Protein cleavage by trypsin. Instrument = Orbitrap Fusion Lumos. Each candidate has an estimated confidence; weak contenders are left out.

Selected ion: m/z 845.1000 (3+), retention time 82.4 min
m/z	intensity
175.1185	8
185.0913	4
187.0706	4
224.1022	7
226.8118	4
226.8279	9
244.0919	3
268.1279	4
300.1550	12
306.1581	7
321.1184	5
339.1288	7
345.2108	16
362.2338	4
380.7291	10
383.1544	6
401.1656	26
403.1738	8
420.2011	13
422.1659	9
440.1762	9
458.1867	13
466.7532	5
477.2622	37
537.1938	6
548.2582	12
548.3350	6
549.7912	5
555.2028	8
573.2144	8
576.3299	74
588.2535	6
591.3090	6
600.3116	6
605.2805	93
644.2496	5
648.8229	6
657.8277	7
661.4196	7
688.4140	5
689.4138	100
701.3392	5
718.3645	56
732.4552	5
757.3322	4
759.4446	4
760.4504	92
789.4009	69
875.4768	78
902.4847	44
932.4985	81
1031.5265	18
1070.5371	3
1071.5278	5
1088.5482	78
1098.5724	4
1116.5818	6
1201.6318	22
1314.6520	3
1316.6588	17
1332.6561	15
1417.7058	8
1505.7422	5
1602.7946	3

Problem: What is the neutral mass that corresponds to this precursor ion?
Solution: 2532.278 Da, which is the difference m/z − 1.00728 multiplied by 3.

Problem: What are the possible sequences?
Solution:
- (tmtpro)-GDVLADGPSTDLGELALGQNMR - 0.99

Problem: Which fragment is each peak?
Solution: 175.1185: y1; 306.1581: y2; 420.2011: y3; 548.2582: y4; 605.2805: y5; 718.3645: y6; 789.4009: y7; 902.4847: y8; 1031.5265: y9; 1088.5482: y10; 1201.6318: y11; 1316.6588: y12; 1417.7058: y13; 362.2338: b1; 477.2622: b2; 576.3299: b3; 689.4138: b4; 760.4504: b5; 875.4768: b6; 932.4985: b7; 1116.5818: b9; 1332.6561: b11; 403.1738: y3-17; 588.2535: y5-17; 701.3392: y6-17; 1070.5371: y10-18; 1071.5278: y10-17; 1098.5724: b9-18; 1314.6520: b11-18; 548.3350: a3; 661.4196: a4; 732.4552: a5; 185.0913: PS internal; 187.0706: AD internal; 244.0919: ADG internal; 300.1550: LAD internal; 401.1656: PSTD internal

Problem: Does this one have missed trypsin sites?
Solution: No.

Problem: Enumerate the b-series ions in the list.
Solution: b1, b2, b3, b4, b5, b6, b7, b9 and b11.